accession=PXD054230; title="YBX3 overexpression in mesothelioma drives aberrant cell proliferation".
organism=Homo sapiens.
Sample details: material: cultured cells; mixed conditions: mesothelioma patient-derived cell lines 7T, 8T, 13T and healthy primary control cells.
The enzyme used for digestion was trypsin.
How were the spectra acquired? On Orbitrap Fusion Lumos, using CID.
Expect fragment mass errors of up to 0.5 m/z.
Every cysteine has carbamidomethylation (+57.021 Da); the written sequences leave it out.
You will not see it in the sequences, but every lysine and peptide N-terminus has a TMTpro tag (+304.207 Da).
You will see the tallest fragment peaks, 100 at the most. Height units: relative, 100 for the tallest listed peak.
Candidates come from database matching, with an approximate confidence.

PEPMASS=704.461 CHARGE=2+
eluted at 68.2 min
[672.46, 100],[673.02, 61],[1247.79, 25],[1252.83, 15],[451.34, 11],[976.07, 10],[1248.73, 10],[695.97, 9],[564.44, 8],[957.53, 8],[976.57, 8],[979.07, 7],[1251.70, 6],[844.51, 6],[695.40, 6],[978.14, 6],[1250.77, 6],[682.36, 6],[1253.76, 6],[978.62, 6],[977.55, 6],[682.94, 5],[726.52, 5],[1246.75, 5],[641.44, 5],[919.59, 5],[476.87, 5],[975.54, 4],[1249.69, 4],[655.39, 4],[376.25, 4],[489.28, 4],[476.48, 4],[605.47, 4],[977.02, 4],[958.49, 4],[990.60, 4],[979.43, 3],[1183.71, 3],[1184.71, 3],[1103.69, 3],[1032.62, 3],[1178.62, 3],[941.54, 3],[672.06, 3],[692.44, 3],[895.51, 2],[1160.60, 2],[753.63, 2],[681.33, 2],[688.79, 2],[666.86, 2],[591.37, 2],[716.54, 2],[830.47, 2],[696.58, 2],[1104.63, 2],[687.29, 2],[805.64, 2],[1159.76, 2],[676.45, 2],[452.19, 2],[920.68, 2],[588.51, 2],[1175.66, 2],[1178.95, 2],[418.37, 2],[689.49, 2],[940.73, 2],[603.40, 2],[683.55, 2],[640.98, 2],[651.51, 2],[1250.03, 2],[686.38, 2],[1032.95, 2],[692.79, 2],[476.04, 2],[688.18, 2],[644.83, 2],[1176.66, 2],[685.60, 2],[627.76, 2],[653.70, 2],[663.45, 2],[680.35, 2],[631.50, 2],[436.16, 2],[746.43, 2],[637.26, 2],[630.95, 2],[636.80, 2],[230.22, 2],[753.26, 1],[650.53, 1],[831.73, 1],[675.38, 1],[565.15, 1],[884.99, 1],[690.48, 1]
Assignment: AINLQIK - 0.90
Formula: C52[13C]14H116N12[15N]4O16
Monoisotopic mass: 1406.9106 Da
Share of listed intensity explained: 12%
Backbone bonds with an ion: 6 of 6
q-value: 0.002
Species: Homo sapiens
Observed mass: 1406.907 Da
Stretches of unproven order: none
Ion assignments: b1 at 376.25; y1 at 451.34; y1 iso1 at 452.19; b2 at 489.28; y2 at 564.44; y3 at 692.44; b4 at 716.54; y4 at 805.64; b5 at 844.51; y5 at 919.59; y5 iso1 at 920.68; b6 at 957.53; b6 iso1 at 958.49; y6 at 1032.62